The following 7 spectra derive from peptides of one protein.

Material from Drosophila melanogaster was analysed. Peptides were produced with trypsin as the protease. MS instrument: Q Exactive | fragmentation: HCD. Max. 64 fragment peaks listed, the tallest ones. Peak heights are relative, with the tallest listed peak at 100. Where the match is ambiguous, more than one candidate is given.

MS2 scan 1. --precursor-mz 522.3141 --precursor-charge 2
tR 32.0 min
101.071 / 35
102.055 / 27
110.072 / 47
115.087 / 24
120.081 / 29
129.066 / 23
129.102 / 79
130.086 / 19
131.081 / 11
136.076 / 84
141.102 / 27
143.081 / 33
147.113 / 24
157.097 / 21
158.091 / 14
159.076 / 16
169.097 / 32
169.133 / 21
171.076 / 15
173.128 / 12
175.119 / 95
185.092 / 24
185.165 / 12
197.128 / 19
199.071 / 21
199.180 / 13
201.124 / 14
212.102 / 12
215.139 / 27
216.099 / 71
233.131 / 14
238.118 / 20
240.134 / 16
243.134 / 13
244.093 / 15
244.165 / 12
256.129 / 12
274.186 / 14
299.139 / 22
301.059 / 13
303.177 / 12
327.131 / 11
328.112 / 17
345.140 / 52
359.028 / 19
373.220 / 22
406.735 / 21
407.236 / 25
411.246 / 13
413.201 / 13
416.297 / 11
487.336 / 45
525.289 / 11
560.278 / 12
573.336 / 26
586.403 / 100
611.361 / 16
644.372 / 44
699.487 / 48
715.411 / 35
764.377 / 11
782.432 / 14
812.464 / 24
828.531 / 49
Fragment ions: 175.119 [y1] | 416.297 [y3] | 487.336 [y4] | 586.403 [y5] | 699.487 [y6] | 828.531 [y7] | 216.099 [b2] | 345.140 [b3] | 158.091 [y1-NH3] | 199.071 [b2-NH3] | 327.131 [b3-H2O] | 328.112 [b3-NH3] | 102.055 [immonium E]
Sequence: TNEIVALKR
Reliability: secure, 99%

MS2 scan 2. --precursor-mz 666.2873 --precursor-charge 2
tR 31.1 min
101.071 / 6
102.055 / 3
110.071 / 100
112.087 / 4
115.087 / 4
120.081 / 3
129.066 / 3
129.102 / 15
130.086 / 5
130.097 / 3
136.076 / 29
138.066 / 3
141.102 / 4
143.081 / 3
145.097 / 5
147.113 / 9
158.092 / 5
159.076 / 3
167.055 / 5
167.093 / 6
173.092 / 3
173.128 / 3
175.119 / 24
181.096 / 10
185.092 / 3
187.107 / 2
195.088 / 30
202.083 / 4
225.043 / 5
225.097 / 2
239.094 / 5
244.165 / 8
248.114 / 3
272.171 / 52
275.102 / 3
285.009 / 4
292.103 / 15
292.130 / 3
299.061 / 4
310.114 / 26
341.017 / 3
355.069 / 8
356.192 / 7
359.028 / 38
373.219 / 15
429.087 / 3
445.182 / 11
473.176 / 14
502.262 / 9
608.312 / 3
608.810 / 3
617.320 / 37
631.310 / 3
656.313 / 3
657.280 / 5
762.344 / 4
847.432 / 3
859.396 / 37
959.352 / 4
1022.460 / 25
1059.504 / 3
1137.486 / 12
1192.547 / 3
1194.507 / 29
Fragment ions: 175.119 [y1] | 373.219 [y3] | 502.262 [y4] | 631.310 [y5] | 762.344 [y6] | 859.396 [y7] | 1022.460 [y8] | 1137.486 [y9] | 1194.507 [y10] | 195.088 [b2] | 310.114 [b3] | 473.176 [b4] | 959.352 [b8] | 158.092 [y1-NH3] | 356.192 [y3-NH3] | 292.103 [b3-H2O] | 167.093 [a2] | 445.182 [a4] | 657.280 [parent-H2O++] | 102.055 [immonium E] | 110.071 [immonium H] | 112.087 [immonium R-NH3] | 136.076 [immonium Y]
Sequence: HGDYPMEEPTR
Reliability: secure, 99%

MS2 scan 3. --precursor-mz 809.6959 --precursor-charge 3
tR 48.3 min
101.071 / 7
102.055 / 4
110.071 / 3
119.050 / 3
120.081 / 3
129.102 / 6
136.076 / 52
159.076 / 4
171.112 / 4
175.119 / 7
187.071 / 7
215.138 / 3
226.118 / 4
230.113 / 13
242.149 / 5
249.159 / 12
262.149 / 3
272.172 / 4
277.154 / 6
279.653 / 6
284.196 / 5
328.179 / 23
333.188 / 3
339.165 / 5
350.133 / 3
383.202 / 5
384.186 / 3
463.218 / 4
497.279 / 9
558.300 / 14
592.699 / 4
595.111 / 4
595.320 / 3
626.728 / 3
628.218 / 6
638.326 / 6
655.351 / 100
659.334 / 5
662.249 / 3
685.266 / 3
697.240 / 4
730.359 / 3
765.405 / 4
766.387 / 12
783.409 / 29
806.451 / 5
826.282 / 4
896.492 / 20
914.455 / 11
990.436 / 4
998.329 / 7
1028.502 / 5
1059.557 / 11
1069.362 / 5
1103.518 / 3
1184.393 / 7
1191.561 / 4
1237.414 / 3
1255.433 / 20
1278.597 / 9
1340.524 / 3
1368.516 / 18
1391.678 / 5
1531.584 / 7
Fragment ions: 175.119 [y1] | 262.149 [y2] | 333.188 [y3] | 558.300 [y5] | 279.653 [y5++] | 655.351 [y6] | 328.179 [y6++] | 783.409 [y7] | 896.492 [y8] | 1059.557 [y9] | 187.071 [b2] | 697.240 [b6] | 826.282 [b7] | 998.329 [b9] | 1069.362 [b10] | 1184.393 [b11] | 592.699 [b11++] | 1255.433 [b12] | 628.218 [b12++] | 1368.516 [b13] | 1531.584 [b14] | 638.326 [y6-NH3] | 765.405 [y7-H2O] | 766.387 [y7-NH3] | 383.202 [y7-H2O++] | 1237.414 [b12-H2O] | 159.076 [a2] | 1340.524 [a13] | 226.118 [int(QP)] | 242.149 [int(IQ)] | 249.159 [int(LY-CO)] | 277.154 [int(LY)] | 384.186 [int(PQAS)] | 463.218 [int(DALY)] | 101.071 [immonium Q] | 102.055 [immonium E] | 110.071 [immonium H] | 136.076 [immonium Y]
Sequence: GEEDEHEGDADALYIQPPQASR
Reliability: secure, 99%

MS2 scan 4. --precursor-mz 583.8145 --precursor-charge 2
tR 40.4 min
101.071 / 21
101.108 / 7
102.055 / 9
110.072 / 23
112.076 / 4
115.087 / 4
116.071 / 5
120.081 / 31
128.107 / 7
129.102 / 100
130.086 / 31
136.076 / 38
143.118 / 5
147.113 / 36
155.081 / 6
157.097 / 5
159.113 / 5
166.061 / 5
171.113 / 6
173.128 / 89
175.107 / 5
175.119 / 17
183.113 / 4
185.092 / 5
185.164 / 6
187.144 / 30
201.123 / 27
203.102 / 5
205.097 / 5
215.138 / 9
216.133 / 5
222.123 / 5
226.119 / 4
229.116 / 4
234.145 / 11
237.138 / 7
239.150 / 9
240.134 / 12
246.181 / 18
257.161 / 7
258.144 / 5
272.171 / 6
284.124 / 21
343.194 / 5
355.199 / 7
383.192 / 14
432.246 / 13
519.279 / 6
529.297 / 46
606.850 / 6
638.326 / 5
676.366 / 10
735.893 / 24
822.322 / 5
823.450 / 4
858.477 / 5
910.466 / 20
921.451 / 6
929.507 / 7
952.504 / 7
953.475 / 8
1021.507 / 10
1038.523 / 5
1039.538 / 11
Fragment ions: 147.113 [y1] | 246.181 [y2] | 432.246 [y4] | 529.297 [y5] | 676.366 [y6] | 910.466 [y8] | 1038.523 [y9] | 257.161 [b2] | 638.326 [b5] | 921.451 [b8] | 129.102 [y1-H2O] | 130.086 [y1-NH3] | 1021.507 [y9-NH3] | 239.150 [b2-H2O] | 240.134 [b2-NH3] | 101.108 [a1] | 284.124 [int(PGE)] | 383.192 [int(PGEV)] | 101.071 [immonium Q] | 102.055 [immonium E] | 120.081 [immonium F]
Sequence: KQSFFPGEVK
Reliability: secure, 99%

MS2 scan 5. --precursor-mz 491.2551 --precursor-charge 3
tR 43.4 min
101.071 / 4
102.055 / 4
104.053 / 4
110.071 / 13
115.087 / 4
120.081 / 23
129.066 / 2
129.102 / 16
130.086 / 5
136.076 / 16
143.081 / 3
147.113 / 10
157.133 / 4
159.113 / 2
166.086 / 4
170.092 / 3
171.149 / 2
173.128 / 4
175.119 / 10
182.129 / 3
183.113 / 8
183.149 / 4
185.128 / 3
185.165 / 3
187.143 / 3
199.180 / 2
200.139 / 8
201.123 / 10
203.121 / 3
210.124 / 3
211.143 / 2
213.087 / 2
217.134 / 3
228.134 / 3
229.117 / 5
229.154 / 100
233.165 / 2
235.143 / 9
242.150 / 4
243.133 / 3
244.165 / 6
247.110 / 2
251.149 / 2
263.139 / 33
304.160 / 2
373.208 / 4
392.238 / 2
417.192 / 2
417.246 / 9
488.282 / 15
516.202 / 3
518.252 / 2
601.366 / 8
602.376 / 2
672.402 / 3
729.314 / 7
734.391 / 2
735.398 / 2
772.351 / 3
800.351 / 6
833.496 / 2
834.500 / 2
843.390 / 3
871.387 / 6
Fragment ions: 175.119 [y1] | 304.160 [y2] | 417.246 [y3] | 488.282 [y4] | 601.366 [y5] | 672.402 [y6] | 516.202 [b4] | 729.314 [b7] | 800.351 [b8] | 871.387 [b9] | 102.055 [a1] | 772.351 [a8] | 843.390 [a9]
Sequence: ERDDVGGAALALER
Reliability: secure, 99%

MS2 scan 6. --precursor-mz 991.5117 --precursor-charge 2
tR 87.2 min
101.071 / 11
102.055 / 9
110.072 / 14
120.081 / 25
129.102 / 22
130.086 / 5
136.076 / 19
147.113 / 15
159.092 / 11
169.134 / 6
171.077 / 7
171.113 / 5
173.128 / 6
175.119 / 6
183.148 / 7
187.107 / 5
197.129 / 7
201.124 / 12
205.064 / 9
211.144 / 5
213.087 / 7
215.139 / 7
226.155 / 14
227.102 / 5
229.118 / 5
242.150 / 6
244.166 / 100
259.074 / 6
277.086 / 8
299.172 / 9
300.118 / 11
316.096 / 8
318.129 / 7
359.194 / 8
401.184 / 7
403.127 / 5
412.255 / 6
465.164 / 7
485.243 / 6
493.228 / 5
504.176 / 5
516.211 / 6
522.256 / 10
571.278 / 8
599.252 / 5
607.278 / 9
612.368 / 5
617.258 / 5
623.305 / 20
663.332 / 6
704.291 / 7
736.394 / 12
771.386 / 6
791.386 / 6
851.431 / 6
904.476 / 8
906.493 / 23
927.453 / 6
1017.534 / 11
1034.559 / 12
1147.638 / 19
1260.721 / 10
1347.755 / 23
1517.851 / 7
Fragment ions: 147.113 [y1] | 244.166 [y2] | 359.194 [y3] | 522.256 [y4] | 623.305 [y5] | 736.394 [y6] | 906.493 [y8] | 1034.559 [y9] | 1147.638 [y10] | 1260.721 [y11] | 1347.755 [y12] | 1517.851 [y14] | 318.129 [b3] | 465.164 [b4] | 129.102 [y1-H2O] | 130.086 [y1-NH3] | 226.155 [y2-H2O] | 1017.534 [y9-NH3] | 171.077 [b2-H2O] | 300.118 [b3-H2O] | 504.176 [b5-H2O] | 617.258 [b6-H2O] | 704.291 [b7-H2O] | 771.386 [b8-CH4SO] | 171.113 [int(GL)] | 173.128 [int(LS-CO)] | 197.129 [int(LT-H2O)] | 201.124 [int(LS)] | 205.064 [int(M[+15.9949]G)] | 213.087 [int(DP)] | 215.139 [int(LT)] | 242.150 [int(LQ)] | 259.074 [int(EM[+15.9949]-H2O)] | 277.086 [int(EM[+15.9949])] | 299.172 [int(LQG)] | 412.255 [int(LLQG)] | 493.228 [int(LTYD)] | 101.071 [immonium Q] | 102.055 [immonium E] | 136.076 [immonium Y]
Sequence: TSEM[+15.9949]GLSLLQGLLTYDPK
Reliability: secure, 99%

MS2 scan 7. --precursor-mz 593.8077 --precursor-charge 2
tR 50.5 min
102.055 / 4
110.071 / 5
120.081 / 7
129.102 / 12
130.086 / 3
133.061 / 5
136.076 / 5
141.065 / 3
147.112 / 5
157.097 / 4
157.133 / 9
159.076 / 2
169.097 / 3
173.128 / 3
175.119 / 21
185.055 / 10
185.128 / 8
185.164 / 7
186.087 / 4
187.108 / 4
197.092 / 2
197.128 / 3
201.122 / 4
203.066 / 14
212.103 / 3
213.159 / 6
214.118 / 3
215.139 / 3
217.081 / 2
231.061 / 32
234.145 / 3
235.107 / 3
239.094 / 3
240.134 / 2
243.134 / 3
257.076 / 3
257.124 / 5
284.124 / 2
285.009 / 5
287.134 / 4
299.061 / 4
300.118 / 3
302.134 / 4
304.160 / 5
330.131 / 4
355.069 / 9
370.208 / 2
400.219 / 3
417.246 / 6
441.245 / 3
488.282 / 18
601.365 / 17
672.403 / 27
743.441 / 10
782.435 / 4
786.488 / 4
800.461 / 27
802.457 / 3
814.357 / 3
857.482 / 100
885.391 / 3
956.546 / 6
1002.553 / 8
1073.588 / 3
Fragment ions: 175.119 [y1] | 304.160 [y2] | 417.246 [y3] | 488.282 [y4] | 601.365 [y5] | 672.403 [y6] | 743.441 [y7] | 800.461 [y8] | 857.482 [y9] | 956.546 [y10] | 231.061 [b2] | 330.131 [b3] | 287.134 [y2-NH3] | 400.219 [y3-NH3] | 203.066 [a2] | 302.134 [a3] | 129.102 [int(VG-CO)] | 157.097 [int(VG)] | 157.133 [int(AL-CO)] | 185.128 [int(AL)] | 186.087 [int(GGA)] | 214.118 [int(VGG)] | 215.139 [int(LE-CO)] | 243.134 [int(LE)] | 257.124 [int(GGAA)] | 102.055 [immonium E]
Sequence: DDVGGAALALER
Reliability: secure, 99%

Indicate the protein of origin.
Serine/threonine-protein kinase PITSLRE (Pitslre, Q9VPC0).

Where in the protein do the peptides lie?
GEEDEHEGDADALYIQPPQASR (24-45), ERDDVGGAALALER (67-80), DDVGGAALALER (69-80), HGDYPMEEPTR (170-180), TNEIVALKR (580-588), KQSFFPGEVK (654-663), TSEMGLSLLQGLLTYDPK (820-837).

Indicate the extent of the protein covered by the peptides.
84 of 952 residues; coverage 9%.